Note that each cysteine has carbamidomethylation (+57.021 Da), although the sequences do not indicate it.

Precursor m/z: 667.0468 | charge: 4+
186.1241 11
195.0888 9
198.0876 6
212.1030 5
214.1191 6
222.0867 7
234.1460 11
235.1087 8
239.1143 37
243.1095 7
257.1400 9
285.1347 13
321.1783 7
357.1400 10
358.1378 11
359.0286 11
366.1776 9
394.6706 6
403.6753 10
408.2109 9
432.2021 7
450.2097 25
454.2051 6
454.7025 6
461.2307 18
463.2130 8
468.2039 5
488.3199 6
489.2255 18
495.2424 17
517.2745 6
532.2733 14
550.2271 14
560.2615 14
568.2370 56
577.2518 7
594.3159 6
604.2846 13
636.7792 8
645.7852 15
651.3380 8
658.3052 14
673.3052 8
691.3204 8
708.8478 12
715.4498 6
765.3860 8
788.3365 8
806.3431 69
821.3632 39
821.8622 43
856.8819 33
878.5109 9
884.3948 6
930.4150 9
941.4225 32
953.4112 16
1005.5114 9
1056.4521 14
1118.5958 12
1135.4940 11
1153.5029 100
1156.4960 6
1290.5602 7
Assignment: THPGGPGSDFAGFFHPDGPEYSSSSK
P(correct): 0.99
Other candidates: none
Chemical formula: C119H161N31O40; Monoisotopic mass: 2664.1517 Da; Error: +2.4 ppm; Explained intensity: 69%; Cleavages seen: 17 of 25; Observed mass: 2664.158 Da
Identified fragments:
212.1030  internal PGG
234.1460  y2
239.1143  b2
257.1400  internal FH-28
285.1347  internal FH
321.1783  y3
357.1400  internal PGSD
366.1776  internal PGGPG
394.6706  b9-18^2
403.6753  b9^2
408.2109  y4
432.2021  b5-18
450.2097  b5
468.2039  b10-18^2
489.2255  internal GFFH
495.2424  y5
577.2518  y11^2
604.2846  b7
636.7792  y12-18^2
645.7852  y12^2
658.3052  y6
673.3052  b8-18
691.3204  b8
788.3365  b9-18
806.3431  b9
821.3632  y15^2
821.8622  y15^2 13C
856.8819  y16^2
884.3948  y8
930.4150  y17^2
941.4225  y9
953.4112  b10
1056.4521  y10
1135.4940  y11-18
1153.5029  y11
1156.4960  y23-18^2
1290.5602  y12

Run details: In terms of species, the sample is from Sus scrofa domesticus. Sample conditions: material: decellularized heart extracellular matrix hydrogel. Enzymatic digestion was performed using trypsin. Instrument: Q Exactive HF (fragmentation by HCD).